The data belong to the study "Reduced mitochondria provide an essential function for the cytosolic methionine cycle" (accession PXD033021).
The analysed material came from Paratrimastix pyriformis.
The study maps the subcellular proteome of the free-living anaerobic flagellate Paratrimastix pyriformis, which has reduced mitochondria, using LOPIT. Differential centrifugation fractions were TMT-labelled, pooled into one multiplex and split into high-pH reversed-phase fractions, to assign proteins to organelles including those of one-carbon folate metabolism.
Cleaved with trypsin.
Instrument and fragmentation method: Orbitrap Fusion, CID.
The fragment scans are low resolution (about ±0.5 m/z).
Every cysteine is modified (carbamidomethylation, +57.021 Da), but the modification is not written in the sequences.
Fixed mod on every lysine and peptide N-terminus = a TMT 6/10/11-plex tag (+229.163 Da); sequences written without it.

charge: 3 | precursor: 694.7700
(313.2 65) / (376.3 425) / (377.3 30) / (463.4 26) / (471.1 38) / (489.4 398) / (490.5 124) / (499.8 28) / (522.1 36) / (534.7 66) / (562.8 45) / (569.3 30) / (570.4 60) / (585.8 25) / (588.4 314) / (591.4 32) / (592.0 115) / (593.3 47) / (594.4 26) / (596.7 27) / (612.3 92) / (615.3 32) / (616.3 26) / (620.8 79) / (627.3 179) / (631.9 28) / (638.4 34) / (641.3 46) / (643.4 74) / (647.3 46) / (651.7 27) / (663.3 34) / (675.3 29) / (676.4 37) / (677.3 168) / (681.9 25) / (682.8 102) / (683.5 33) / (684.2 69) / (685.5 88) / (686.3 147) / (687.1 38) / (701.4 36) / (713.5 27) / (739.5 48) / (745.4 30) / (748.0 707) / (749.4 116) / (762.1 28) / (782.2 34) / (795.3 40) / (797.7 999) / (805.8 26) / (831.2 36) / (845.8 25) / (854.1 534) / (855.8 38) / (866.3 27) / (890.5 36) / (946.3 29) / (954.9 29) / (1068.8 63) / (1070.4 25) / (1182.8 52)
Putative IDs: {"TALQPSIQIAQ[Deamidated]LVLK": "35%", "TALQPSIQ[Deamidated]IAQLVLK": "30%", "anything else": "35%"}
Neutral mass: 2081.288 Da
Identified fragments for the leading candidate: y1 (376.3), y1+i (377.3), y2 (489.4), y2+i (490.5), y3 (588.4), b9(2+) (591.4), b10(2+) (627.3), b4 (643.4), b11-H2O(2+) or b11-NH3(2+) (682.8), y4-H2O (683.5), b12(2+) (748.0), b13(2+) (797.7), b14(2+) (854.1)